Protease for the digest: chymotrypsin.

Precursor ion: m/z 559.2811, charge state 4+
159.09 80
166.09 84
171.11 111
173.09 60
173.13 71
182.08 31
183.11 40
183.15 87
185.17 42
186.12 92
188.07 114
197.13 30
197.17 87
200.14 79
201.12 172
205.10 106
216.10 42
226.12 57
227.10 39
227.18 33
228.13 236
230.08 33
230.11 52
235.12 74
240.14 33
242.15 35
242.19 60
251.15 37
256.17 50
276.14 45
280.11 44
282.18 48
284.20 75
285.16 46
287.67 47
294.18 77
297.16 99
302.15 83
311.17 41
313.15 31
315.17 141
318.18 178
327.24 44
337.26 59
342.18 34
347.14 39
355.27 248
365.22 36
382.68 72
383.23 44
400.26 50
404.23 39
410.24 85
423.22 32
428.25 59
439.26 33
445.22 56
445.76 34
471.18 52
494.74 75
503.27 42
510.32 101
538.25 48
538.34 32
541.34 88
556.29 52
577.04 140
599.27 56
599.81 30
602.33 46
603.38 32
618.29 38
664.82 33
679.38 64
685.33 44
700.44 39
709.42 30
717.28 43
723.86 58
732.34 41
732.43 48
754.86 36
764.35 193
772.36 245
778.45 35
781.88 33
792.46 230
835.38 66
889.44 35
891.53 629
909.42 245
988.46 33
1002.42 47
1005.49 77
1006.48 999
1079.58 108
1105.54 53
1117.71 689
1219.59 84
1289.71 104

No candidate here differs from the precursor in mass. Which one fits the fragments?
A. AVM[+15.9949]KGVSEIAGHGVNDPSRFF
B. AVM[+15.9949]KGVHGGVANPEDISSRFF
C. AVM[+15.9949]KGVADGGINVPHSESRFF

Answer C: AVM[+15.9949]KGVADGGINVPHSESRFF. Matched b and y ion counts: 6 for A, 6 for B and 13 for C.

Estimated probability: 99%
Annotated peaks: {"y1": 166.09, "y2": 313.15, "y4": 556.29, "y5": 685.33, "y6": 772.36, "y7": 909.42, "y8": 1006.48, "y9": 1105.54, "y10": 1219.59, "y13²⁺": 723.86, "b2": 171.11, "b5": 503.27, "b6": 602.33, "y8-H2O": 988.46, "y8-H2O²⁺": 494.74, "b5-CH4SO": 439.26, "b6-CH4SO": 538.34, "int(GVA)": 228.13, "int(DGG)": 230.08, "int(GIN)": 285.16, "int(NVP)": 311.17, "int(GGIN)": 342.18}